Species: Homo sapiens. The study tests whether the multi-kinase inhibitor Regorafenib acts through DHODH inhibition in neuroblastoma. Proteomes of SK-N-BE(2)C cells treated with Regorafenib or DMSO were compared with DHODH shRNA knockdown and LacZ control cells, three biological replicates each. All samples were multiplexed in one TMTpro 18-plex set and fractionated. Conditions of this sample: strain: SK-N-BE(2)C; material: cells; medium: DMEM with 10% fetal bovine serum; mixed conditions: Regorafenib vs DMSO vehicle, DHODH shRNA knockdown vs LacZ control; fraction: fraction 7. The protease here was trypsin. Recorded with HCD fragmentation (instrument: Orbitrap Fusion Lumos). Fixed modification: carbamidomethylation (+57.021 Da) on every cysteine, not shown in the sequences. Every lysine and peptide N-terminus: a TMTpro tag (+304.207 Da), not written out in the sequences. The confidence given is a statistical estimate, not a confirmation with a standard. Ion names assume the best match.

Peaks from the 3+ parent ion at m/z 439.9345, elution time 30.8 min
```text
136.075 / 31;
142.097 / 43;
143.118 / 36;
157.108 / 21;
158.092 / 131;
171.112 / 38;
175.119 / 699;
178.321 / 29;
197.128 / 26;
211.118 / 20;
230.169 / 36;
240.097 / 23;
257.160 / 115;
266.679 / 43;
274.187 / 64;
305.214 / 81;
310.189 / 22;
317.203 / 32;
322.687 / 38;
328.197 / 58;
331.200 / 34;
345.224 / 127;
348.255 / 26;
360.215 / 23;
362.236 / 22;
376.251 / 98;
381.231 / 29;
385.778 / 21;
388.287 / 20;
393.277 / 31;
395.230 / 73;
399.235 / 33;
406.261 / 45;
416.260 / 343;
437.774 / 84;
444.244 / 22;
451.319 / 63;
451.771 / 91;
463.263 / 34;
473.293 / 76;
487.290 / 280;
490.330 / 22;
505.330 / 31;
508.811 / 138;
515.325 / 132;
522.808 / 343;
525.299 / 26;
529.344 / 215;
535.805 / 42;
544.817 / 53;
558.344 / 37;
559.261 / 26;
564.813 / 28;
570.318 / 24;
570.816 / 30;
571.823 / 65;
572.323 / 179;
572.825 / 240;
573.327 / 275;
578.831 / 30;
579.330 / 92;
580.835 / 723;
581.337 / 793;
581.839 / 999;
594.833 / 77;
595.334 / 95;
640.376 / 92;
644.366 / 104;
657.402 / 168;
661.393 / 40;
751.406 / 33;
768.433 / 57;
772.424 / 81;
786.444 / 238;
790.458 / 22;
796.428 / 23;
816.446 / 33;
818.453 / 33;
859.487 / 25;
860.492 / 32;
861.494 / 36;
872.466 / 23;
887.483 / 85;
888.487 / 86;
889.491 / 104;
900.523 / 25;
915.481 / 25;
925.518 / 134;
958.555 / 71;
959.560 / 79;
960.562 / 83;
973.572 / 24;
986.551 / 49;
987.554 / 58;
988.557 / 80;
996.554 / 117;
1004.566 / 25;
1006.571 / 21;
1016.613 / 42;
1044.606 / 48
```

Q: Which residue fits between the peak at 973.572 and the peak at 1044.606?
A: A difference of 71.034 is observed; it matches alanine (A), residue mass 71.037.

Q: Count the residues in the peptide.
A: 9 residues in total.

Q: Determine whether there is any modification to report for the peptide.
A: No.

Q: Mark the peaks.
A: y1+ 175.119, y4+ 416.260, b7++ 522.808, b6++ 487.290, y7+ 786.444, y5+ 529.344, y6+ 657.402, y8-NH3+ 925.518, b2-NH3+ 515.325, y1-NH3+ 158.092, y3+ 345.224, y2-NH3+ 257.160, b3-NH3+ 644.366, b1+ 376.251, y6-NH3+ 640.376, b5++ 451.771, tag ion 305.214, b4-NH3+ 772.424, b4++ 395.230, y2+ 274.187, y3-NH3+ 328.197, y7-H2O+ 768.433, b7+ 1044.606, b2++ 266.679, a7+ 1016.613, b3+ 661.393, b3-NH3++ 322.687, y8-NH3++ 463.263, b3++ 331.200, y4-NH3+ 399.235, a1+ 348.255, b6+ 973.572, y1-H2O+ 157.108

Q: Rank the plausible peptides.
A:
1) AREQLAAVR [99%]

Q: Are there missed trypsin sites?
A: 1 missed: after R2.

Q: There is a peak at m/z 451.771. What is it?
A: m/z 451.771 corresponds to b5++, i.e. the first 5 residues (AREQL), charge 2+.